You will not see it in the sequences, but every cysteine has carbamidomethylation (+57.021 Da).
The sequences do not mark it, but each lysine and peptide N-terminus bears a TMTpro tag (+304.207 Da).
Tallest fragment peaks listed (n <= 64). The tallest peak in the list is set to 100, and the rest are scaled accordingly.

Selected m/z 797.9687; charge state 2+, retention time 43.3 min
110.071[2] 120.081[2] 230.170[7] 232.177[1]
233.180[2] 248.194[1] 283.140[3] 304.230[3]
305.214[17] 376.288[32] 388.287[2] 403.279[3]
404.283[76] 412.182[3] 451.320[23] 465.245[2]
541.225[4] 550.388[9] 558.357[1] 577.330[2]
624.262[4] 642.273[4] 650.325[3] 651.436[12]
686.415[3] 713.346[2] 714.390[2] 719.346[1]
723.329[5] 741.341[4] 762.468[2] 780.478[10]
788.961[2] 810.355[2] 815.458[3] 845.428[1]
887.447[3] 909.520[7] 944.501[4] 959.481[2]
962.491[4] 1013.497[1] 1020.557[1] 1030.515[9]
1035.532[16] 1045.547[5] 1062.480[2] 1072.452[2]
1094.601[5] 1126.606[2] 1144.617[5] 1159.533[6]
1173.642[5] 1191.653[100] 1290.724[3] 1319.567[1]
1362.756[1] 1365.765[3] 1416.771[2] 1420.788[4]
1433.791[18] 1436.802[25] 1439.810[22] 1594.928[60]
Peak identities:
y1	451.32
y2	550.39
y3	651.44
y4	780.48
y5	909.52
y7	1094.60
y8	1191.65
b1	404.28
b3	558.36
b4	686.42
b5	815.46
b6	944.50
b7	1045.55
b8	1144.62
y4-H2O	762.47
y6-NH3	1020.56
y8-H2O	1173.64
b8-H2O	1126.61
a1	376.29
precursor-H2O²⁺	788.96
precursor	1594.93
internal-PGQ	283.14
internal-PGQE	412.18
internal-PGQEE	541.23
internal-PGQEET	642.27
intact tag	305.21
Likeliest peptide: VPGQEETVK (confidence 0.99)
Molecular formula: C58[13C]14H121N13[15N]4O22
Calculated mass: 1593.9223 Da
Matched intensity: 69%
Backbone bonds with an ion: 8 of 8
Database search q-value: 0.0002
Protein match: ubiquitinyl hydrolase 1 (Usp9x, A0A0G2K2C7)
Residues: 321-329
Organism: Rattus norvegicus
Residues the ladder does not order: none
Likely also present: CANCFDCPGCMHTLSTR, 3+, precursor 797.67. Ions: y5 577.33, b3 650.33, y6 714.39, b4 810.36, y7 845.43, y9 1062.48, b6 1072.45, y10 1159.53, y11 1319.57

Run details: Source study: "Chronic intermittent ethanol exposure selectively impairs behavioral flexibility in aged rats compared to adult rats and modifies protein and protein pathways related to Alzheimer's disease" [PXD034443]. The sample was sourced from Rattus norvegicus. Proteins were proteolysed with trypsin. Instrument | Q Exactive HF.